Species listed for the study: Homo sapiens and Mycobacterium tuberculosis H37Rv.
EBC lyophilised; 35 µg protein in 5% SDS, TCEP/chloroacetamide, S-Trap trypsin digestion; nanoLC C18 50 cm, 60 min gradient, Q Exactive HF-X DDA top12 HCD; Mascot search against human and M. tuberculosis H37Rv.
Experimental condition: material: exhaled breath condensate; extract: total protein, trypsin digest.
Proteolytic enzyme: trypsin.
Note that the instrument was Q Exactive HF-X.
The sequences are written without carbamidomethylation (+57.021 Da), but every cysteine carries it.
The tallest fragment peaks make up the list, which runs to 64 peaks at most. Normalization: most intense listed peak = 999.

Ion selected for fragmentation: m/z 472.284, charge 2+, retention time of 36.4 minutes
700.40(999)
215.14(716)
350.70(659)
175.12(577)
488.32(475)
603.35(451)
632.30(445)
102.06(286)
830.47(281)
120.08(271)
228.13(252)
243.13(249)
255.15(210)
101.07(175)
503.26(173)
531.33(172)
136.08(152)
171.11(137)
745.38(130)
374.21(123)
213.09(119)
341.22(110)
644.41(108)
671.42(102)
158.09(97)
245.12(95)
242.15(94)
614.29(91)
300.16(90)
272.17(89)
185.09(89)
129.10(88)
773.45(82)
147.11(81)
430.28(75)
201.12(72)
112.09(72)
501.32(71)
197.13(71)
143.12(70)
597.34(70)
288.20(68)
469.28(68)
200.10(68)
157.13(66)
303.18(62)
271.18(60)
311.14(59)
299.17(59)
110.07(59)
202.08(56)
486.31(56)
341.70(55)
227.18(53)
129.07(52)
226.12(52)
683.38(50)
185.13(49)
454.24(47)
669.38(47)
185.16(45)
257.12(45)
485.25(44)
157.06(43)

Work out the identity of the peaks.
175.12 = y1 | 288.20 = y2 | 430.28 = y4 | 531.33 = y5 | 644.41 = y6 | 773.45 = y7 | 830.47 = y8 | 171.11 = b2 | 300.16 = b3 | 158.09 = y1-NH3 | 271.18 = y2-NH3 | 143.12 = a2 | 102.06 = immonium E | 112.09 = immonium R-NH3

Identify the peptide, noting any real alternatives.
IGELTAALR
Reliability: 99%
Probably co-isolated: VQIQQAIEEAQR (3+, m/z 471.59): 228.13 = b2 | 303.18 = y2 | 341.22 = b3 | 374.21 = y3 | 469.28 = b4 | 503.26 = y4 | 597.34 = b5 | 632.30 = y5 | 745.38 = y6